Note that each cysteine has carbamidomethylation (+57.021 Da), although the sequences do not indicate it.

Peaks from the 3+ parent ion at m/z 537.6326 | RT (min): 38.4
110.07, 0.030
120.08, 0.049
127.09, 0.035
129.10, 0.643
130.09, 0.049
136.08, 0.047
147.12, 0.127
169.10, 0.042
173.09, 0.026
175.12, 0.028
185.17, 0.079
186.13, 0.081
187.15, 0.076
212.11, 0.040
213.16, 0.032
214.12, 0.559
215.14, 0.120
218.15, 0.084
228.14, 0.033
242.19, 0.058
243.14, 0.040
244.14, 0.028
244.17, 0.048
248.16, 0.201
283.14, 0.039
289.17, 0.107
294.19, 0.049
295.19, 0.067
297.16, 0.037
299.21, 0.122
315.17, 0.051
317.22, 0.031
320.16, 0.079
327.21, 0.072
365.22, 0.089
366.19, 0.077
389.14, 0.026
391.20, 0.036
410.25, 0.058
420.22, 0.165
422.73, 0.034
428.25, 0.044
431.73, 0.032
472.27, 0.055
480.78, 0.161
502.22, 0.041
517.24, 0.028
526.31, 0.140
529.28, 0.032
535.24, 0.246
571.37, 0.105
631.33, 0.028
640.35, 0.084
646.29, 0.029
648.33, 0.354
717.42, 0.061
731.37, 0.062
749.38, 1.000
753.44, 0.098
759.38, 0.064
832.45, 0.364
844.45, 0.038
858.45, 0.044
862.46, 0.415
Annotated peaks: 129.10 y1-H2O | 130.09 y1-NH3 | 147.12 y1 | 215.14 a2 | 243.14 b2 | 244.17 y2 | 283.14 int(PNA) | 327.21 int(VIN) | 526.31 y5 | 640.35 y6 | 646.29 b5 | 753.44 y7 | 759.38 b6 | 858.45 b7
Ranked matches:
1. IEKDCLVINPNAPK (99%)
PTMs: only the fixed ones
Precursor error: +16.2 ppm
Cleavages seen: 8 of 13
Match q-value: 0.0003
Neutral mass: 1609.876 Da
Residues whose order the peaks leave open: I1-E2, K3-C5, P10-A12

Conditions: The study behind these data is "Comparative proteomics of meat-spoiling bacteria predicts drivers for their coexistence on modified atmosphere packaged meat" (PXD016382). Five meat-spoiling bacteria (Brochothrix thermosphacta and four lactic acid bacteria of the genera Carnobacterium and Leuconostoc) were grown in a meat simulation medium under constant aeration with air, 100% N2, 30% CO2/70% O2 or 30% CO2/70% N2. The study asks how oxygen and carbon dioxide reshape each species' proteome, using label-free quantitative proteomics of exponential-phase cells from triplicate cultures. Conditions of this sample: material: bacterial cells; medium: meat simulation medium; time: exponential growth phase. Digestion was done with trypsin. Fragmentation by HCD; spectra measured on Q Exactive HF-X.